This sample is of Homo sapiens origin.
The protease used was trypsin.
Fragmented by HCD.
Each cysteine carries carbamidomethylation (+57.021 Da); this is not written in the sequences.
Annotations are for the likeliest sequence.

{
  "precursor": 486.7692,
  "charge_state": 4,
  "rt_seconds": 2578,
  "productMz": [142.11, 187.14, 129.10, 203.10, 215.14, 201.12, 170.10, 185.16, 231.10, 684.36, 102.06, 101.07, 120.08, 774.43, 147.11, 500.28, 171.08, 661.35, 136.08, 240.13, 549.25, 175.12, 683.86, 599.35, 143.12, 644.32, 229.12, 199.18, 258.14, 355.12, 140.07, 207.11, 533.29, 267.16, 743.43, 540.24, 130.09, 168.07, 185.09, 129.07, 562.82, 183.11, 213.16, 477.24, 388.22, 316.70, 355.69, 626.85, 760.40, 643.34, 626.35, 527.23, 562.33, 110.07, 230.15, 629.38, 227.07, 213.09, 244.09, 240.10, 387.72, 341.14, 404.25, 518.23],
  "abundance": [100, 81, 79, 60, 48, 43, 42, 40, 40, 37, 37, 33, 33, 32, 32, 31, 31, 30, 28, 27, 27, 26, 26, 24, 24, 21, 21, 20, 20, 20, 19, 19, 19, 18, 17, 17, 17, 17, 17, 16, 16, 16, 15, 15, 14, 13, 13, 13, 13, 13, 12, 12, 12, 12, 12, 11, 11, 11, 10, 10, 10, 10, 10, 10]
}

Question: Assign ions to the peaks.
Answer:
mz,ion
101.07,Imm-Q
102.06,Imm-E
129.10,y1-H2O
130.09,y1-NH3
147.11,y1
203.10,a2
213.09,b2-H2O
231.10,b2
258.14,y2-H2O
387.72,y6²⁺
404.25,y3
533.29,y4
629.38,y10²⁺
643.34,y5-H2O
644.32,y5-NH3
661.35,y5
743.43,y12²⁺
774.43,y6

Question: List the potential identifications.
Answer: TEEVVEKELLLQEKEK (prob. 99%)